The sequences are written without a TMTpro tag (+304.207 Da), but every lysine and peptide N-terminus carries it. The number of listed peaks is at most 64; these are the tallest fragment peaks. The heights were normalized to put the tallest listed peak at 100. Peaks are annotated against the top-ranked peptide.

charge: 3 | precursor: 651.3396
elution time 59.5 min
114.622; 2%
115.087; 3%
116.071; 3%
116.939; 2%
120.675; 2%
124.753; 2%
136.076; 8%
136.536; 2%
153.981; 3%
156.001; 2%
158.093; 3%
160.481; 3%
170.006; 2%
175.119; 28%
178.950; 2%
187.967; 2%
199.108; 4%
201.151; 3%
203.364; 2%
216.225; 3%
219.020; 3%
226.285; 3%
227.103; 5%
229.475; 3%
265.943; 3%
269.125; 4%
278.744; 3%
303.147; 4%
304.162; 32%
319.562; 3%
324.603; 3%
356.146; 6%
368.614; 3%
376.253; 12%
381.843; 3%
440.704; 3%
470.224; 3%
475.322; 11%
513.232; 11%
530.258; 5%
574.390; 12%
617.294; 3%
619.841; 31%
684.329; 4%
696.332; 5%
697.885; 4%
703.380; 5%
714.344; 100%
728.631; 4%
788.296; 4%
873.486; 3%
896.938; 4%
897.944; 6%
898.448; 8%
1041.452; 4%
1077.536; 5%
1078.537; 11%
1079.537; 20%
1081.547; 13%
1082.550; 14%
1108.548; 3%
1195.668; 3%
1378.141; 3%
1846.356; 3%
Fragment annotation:
714.344  y6
304.162  y2
619.841  b8++
175.119  y1
376.253  b1
574.390  b3
513.232  y4-NH3
475.322  b2
136.076  immonium Y
356.146  int(PEE)
530.258  y4
696.332  y6-H2O
227.103  int(PE)
199.108  int(PE-CO)
1041.452  y9-H2O
617.294  y5
158.093  y1-NH3
First choice: AVVYRETDPSPEER
Probability correct: 99%
Modified residues: only the fixed ones
Chemical formula: C78[13C]7H135N21[15N]2O29
Precursor error: -0.1 ppm
Matched intensity: 59%
Backbone bonds with an ion: 8 of 13
Residues the ladder does not order: Y4-D8, P11-E12

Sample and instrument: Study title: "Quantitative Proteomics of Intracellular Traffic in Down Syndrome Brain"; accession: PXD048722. The sample material stems from Mus musculus. The sample: strain: Ts65Dn x B6C3F1 offspring; material: cerebral cortex synaptic fraction; extract: Triton-insoluble synaptic fraction. Peptides were produced with trypsin as the protease. Run on Orbitrap Fusion.